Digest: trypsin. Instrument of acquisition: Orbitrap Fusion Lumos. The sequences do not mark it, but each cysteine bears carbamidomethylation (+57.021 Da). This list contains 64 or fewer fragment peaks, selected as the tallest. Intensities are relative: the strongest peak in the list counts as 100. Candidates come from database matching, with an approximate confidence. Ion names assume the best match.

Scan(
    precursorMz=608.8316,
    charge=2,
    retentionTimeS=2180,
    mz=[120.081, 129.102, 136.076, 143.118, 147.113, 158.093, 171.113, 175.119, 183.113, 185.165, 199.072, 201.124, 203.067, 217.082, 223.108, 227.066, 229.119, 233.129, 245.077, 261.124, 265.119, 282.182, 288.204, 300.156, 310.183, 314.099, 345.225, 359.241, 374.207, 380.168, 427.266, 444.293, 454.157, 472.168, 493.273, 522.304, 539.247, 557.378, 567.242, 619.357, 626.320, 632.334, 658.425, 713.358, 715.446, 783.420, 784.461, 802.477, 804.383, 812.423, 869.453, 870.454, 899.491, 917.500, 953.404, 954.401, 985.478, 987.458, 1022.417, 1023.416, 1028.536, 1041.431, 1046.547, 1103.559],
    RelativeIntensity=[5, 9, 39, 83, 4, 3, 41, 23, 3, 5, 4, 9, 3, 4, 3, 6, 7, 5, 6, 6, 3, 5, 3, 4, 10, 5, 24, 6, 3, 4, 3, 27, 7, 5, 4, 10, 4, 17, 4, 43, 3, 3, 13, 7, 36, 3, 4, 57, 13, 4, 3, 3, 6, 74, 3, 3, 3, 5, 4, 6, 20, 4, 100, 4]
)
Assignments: 175.119 y_1 +R, 288.204 y_2 +I, 345.225 y_3 +G, 444.293 y_4 +V, 557.378 y_5 +I, 658.425 y_6 +T, 715.446 y_7 +G, 802.477 y_8 +S, 917.500 y_9 +N[Deamidated], 1046.547 y_10 +E, 171.113 b_2 +AV, 300.156 b_3 +E, 158.093 y_1-NH3, 427.266 y_4-NH3, 784.461 y_8-H2O, 899.491 y_9-H2O, 1028.536 y_10-H2O, 143.118 a_2, 201.124 internal VE-CO, 203.067 internal N[Deamidated]S, 217.082 internal EN[Deamidated]-CO, 227.066 internal EN[Deamidated]-H2O, 229.119 internal VE, 245.077 internal EN[Deamidated]
Best match: AVEN[Deamidated]SGTIVGIR
Confidence in the match: confident, 99%
Other possibilities: n/a
Formula: C51H89N15O19
Theoretical neutral mass: 1215.6459 Da
Bonds covered: 10 of 11
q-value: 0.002